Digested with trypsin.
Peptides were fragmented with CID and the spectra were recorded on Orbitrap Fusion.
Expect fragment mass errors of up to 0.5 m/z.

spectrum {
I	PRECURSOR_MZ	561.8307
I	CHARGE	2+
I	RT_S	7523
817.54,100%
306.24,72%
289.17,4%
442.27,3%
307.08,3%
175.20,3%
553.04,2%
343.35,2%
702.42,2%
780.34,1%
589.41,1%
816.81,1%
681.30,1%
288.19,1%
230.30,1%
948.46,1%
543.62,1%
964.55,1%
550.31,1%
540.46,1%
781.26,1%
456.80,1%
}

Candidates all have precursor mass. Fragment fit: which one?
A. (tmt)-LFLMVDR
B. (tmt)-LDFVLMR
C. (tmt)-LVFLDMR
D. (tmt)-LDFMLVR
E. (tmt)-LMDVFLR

The peptide is (tmt)-LVFLDMR (C).

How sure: 0.99
Ions assigned: 175.20 (y(1)), 306.24 (y(2)), 442.27 (b(2)), 702.42 (b(4)), 817.54 (b(5)), 289.17 (y(2)-NH3), 553.04 (precursor-H2O^2)